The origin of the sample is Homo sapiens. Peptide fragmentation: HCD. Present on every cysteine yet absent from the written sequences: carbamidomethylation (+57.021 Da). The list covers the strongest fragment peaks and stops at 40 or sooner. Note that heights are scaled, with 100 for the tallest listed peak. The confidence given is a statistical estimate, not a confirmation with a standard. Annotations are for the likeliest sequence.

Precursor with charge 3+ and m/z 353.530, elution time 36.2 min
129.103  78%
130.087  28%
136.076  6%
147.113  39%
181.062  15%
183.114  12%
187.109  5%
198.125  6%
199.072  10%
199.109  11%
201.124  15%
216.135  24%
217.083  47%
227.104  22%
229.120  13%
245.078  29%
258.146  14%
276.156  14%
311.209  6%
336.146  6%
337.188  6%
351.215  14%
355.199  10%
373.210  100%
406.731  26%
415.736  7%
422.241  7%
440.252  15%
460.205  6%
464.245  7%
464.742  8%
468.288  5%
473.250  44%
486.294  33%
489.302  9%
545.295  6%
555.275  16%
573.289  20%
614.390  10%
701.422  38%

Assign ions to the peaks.
147.113 → y1+ +K
276.156 → y2+ +E
373.210 → y3+ +P
187.109 → y3++
486.294 → y4+ +L
614.390 → y5+ +K
701.422 → y6+ +S
351.215 → y6++
415.736 → y7++ +E
473.250 → y8++ +D
229.120 → b2+ +LD
573.289 → b5+ +ESK
129.103 → y1-H2O+
130.087 → y1-NH3+
258.146 → y2-H2O+
355.199 → y3-H2O+
468.288 → y4-H2O+
406.731 → y7-H2O++
464.245 → y8-H2O++
464.742 → y8-NH3++
555.275 → b5-H2O+
201.124 → a2+
545.295 → a5+
198.125 → int SK-H2O
199.072 → int ES-H2O
199.109 → int PE-CO
216.135 → int SK
217.083 → int ES
227.104 → int PE
245.078 → int DE
460.205 → int DESK

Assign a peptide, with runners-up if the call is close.
LDESKLPEK (99%)